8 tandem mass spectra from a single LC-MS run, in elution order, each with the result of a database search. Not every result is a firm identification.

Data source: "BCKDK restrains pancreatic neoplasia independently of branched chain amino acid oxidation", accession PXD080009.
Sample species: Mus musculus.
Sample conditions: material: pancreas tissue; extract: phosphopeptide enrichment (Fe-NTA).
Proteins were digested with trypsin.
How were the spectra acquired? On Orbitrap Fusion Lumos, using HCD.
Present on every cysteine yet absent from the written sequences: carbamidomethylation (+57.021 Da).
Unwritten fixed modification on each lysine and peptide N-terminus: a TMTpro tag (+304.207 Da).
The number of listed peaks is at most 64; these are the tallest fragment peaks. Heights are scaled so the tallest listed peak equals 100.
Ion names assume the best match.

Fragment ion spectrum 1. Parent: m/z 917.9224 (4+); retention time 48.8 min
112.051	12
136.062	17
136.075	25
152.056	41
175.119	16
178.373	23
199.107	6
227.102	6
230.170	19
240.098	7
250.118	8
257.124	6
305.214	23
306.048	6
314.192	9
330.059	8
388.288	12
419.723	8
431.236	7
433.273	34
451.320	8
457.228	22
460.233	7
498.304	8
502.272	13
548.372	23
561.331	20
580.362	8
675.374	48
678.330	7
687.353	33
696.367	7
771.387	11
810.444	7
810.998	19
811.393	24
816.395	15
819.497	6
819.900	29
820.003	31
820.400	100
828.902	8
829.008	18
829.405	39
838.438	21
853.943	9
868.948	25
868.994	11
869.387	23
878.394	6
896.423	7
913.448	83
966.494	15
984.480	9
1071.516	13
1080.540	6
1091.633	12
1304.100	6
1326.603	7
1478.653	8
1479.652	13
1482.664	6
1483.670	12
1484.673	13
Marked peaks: 175.12 (y1+ +R), 431.24 (y3+ +QQ), 502.27 (y4+ +A), 687.35 (y6+ +GQ), 816.40 (y7+ +E), 913.45 (y8+ +P), 457.23 (y8++), 984.48 (y9+ +A), 1071.52 (y10+ +S), 433.27 (b1+ +Q), 561.33 (b2+ +Q), 675.37 (b3+ +N), 838.44 (b4+ +Y), 966.49 (b5+ +Q), 1080.54 (b6+ +N), 896.42 (y8-NH3+), 1326.60 (y13-H3PO4+), 1482.66 (b21-H2O++), 810.44 (a4+), 257.12 (int. GQA), 136.08 (Imm-Y), 305.21 (cleaved tag)
Match: QQNYQNSESGEKNEGS(ph)ESAPEGQAQQR
Confidence: 0.65
Lower-ranked matches: QQNYQNS(ph)ESGEKNEGSESAPEGQAQQR (0.15); QQNYQNSES(ph)GEKNEGSESAPEGQAQQR (0.10)
Positional isomers that this scan does not fully resolve.

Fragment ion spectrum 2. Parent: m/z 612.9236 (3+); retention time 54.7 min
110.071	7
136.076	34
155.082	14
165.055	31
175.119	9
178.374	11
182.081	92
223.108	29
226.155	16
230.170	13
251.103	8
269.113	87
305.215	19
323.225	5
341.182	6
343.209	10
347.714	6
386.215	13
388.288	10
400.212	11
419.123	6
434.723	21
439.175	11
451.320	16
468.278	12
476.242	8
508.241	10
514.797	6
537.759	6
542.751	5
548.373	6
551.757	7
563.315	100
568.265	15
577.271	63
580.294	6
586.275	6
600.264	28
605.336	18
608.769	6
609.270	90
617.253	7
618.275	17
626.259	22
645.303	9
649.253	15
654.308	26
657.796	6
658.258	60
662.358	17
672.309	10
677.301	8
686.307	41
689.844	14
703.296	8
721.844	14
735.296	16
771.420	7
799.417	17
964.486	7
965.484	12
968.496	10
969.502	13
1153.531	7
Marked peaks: 182.08 (y1+ +Y), 269.11 (y2+ +S), 468.28 (b1+ +Y), 605.34 (b2+ +H), 662.36 (b3+ +G), 799.42 (b4+ +H), 400.21 (b4++), 658.26 (b8++), 735.30 (b10++ +PG), 251.10 (y2-H2O+), 434.72 (b5-H3PO4++), 508.24 (b6-H3PO4++), 551.76 (b7-H3PO4++), 609.27 (b8-H3PO4++), 649.25 (b8-H2O++), 657.80 (b9-H3PO4++), 686.31 (b10-H3PO4++), 771.42 (a4+), 155.08 (int. PG), 341.18 (int. PGVS), 110.07 (Imm-H), 136.08 (Imm-Y), 305.22 (cleaved tag)
Match: YHGHS(ph)M(ox)SDPGVSY
Confidence: 0.98
Lower-ranked matches: none in contention

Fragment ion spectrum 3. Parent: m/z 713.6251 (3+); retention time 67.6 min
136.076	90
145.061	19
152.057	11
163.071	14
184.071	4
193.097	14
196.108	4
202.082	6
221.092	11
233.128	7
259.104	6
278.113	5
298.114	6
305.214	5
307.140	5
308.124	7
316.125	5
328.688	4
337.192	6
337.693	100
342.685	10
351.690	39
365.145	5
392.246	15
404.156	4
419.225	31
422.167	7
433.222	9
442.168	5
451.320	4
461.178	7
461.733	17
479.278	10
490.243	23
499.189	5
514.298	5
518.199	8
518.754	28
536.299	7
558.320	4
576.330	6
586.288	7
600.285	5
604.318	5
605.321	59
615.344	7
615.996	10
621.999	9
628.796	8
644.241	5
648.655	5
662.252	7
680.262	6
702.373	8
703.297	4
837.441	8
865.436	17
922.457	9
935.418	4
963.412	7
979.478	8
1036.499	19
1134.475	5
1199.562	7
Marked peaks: 163.07 (y2+ +GS), 392.25 (b1+ +S), 479.28 (b2+ +S), 536.30 (b3+ +G), 703.30 (b4+ +S(ph)), 963.41 (b6+ +PY), 1134.48 (b9+ +GGG), 145.06 (y2-H2O+), 308.12 (y3-H2O+), 365.15 (y4-H2O+), 422.17 (y5-H2O+), 680.26 (y9-H2O+), 605.32 (b4-H3PO4+), 702.37 (b5-H3PO4+), 865.44 (b6-H3PO4+), 922.46 (b7-H3PO4+), 979.48 (b8-H3PO4+), 1036.50 (b9-H3PO4+), 1199.56 (b10-H3PO4+), 935.42 (a6+), 184.07 (int. GSG-H2O), 193.10 (int. YG-CO), 202.08 (int. GSG), 221.09 (int. YG), 259.10 (int. GSGG), 278.11 (int. YGG), 136.08 (Imm-Y), 305.21 (cleaved tag)
Match: SSGS(ph)PYGGGYGSGGGSGGYGS
Confidence: 0.99
Lower-ranked matches: none in contention

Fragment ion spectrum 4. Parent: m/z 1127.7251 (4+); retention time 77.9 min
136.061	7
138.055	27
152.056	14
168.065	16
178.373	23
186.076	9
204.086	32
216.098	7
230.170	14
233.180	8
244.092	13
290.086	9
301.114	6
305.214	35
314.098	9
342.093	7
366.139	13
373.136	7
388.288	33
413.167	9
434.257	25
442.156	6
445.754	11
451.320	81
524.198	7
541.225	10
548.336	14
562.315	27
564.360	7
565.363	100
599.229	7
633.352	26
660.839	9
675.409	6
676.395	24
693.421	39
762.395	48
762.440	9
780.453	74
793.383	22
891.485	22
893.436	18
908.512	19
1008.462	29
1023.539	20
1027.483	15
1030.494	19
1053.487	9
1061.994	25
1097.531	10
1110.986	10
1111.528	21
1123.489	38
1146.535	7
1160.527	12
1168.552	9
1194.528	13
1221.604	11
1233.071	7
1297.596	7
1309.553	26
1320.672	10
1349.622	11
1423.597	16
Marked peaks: 451.32 (y1+ +K), 565.36 (y2+ +N), 693.42 (y3+ +Q), 780.45 (y4+ +S), 908.51 (y5+ +Q), 1023.54 (y6+ +D), 434.26 (b1+ +E), 562.32 (b2+ +Q), 633.35 (b3+ +A), 762.40 (b4+ +E), 893.44 (b5+ +M), 1008.46 (b6+ +D), 1123.49 (b7+ +D), 1194.53 (b8+ +A), 1309.55 (b9+ +D), 1423.60 (b10+ +N), 548.34 (y2-NH3+), 675.41 (y3-H2O+), 676.40 (y3-NH3+), 762.44 (y4-H2O+), 891.49 (y5-NH3+), 445.75 (y5-H2O++), 1221.60 (y8-H3PO4+), 1320.67 (y9-H3PO4+), 660.84 (y9-H3PO4++), 1027.48 (b13-H3PO4++), 1110.99 (b14-H3PO4++), 1160.53 (b15-H3PO4++), 216.10 (int. QS), 244.09 (int. NE), 301.11 (int. ADN), 373.14 (int. NEE), 305.21 (cleaved tag)
Match: EQAEMDDADNS(ph)EKS(ph)VNEENGEVS(ph)EDQSQNK
Confidence: 0.95
Lower-ranked matches: none in contention

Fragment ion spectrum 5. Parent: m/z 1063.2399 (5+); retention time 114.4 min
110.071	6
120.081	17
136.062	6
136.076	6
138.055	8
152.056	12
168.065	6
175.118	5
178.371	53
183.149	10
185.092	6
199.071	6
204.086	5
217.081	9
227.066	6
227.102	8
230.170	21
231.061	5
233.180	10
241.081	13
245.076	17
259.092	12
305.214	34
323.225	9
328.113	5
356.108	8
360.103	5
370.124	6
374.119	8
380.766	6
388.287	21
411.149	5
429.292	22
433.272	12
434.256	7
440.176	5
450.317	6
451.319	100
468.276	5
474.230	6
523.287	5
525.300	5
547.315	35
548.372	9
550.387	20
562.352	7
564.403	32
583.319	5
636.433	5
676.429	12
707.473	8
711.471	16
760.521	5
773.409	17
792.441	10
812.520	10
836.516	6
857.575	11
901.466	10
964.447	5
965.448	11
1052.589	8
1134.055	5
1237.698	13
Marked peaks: 451.32 (y1+ +K), 564.40 (y2+ +L), 711.47 (y3+ +F), 812.52 (y4+ +T), 433.27 (b1+ +Q), 547.32 (b2+ +N), 773.41 (b4+ +PE), 901.47 (b5+ +Q), 356.11 (int. EED-H2O), 360.10 (int. DED), 374.12 (int. EED), 120.08 (Imm-F), 305.21 (cleaved tag)
Match: QNPEQS(ph)ADEDAEKNEEDS(ph)EGSS(ph)DEDEDEDGVGNTTFLK
Confidence: 0.10
Lower-ranked matches: QNPEQS(ph)ADEDAEKNEEDS(ph)EGS(ph)SDEDEDEDGVGNTTFLK (0.10); QNPEQS(ph)ADEDAEKNEEDSEGS(ph)S(ph)DEDEDEDGVGNTTFLK (0.10); QNPEQS(ph)ADEDAEKNEEDS(ph)EGSSDEDEDEDGVGNT(ph)TFLK (0.05)
Positional isomers that this scan does not fully resolve.

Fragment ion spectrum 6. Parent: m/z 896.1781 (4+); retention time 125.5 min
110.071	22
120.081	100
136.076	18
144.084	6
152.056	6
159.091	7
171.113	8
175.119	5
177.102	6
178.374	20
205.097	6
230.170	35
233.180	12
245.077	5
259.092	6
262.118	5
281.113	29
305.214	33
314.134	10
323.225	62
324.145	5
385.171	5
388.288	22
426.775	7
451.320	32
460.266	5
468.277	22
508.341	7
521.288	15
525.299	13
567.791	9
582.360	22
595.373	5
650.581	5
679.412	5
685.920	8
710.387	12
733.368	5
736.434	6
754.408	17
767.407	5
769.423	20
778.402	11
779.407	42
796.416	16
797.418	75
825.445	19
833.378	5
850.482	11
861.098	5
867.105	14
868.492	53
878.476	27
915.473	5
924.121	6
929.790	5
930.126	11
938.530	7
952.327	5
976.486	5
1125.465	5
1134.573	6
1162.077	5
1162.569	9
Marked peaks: 451.32 (y1+ +K), 582.36 (y2+ +M), 754.41 (y4+ +GD), 825.45 (y5+ +A), 938.53 (y6+ +L), 685.92 (y7++ +K), 976.49 (b7+), 1162.57 (b8+ +W), 1134.57 (a8+), 110.07 (Imm-H), 159.09 (Imm-W), 305.21 (cleaved tag)
Match: PTDAESAWHS(ph)ENEEEDKLAGDMK
Confidence: 0.85
Lower-ranked matches: none in contention

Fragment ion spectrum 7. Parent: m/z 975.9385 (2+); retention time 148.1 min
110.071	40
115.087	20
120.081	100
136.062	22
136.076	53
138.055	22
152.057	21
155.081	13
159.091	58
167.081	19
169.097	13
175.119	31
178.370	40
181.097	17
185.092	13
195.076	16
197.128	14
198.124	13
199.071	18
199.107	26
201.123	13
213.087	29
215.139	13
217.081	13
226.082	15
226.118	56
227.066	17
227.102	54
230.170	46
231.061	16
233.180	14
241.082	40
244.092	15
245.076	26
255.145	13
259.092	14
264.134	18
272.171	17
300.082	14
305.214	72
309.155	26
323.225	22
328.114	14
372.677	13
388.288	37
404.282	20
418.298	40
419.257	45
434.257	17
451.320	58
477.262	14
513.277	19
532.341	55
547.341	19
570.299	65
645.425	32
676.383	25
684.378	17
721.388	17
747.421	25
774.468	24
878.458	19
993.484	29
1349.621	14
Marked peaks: 418.30 (b1+ +I), 547.34 (b2+ +E), 676.38 (b3+ +E), 747.42 (b4+ +A), 878.46 (b5+ +M), 993.48 (b6+ +D), 1349.62 (b10-H3PO4+), 120.08 (Imm-F), 305.21 (cleaved tag)
Match: IEEAMDGSET(ph)PQLF
Confidence: 0.70
Lower-ranked matches: IEEAMDGS(ph)ETPQLF (0.05)
Positional isomers that this scan does not fully resolve.

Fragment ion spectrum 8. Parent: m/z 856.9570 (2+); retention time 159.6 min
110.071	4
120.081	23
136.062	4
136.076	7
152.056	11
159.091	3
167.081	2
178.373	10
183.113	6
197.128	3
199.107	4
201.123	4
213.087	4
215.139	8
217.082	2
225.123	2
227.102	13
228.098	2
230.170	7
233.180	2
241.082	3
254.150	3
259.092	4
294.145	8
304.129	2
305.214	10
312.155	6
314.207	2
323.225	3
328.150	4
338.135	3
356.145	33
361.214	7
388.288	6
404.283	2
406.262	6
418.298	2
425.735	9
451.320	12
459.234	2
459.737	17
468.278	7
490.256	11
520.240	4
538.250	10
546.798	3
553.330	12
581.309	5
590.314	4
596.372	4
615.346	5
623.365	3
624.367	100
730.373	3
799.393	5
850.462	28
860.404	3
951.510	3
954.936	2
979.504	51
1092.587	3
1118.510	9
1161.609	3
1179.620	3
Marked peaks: 406.26 (b1+ +T), 553.33 (b2+ +F), 624.37 (b3+ +A), 850.46 (b5+ +PE), 979.50 (b6+ +E), 1092.59 (b7+ +I), 1179.62 (b8+ +S), 215.14 (y2-H2O+), 314.21 (y3-H2O+), 1161.61 (b8-H2O+), 596.37 (a3+), 951.51 (a6+), 183.11 (int. IS-H2O), 199.11 (int. PE-CO), 201.12 (int. IS), 227.10 (int. PE), 241.08 (int. EE-H2O), 259.09 (int. EE), 338.14 (int. PEE-H2O), 356.15 (int. PEE), 120.08 (Imm-F), 305.21 (cleaved tag)
Match: TFAPEEISAMVLT
Confidence: 0.99
Lower-ranked matches: none in contention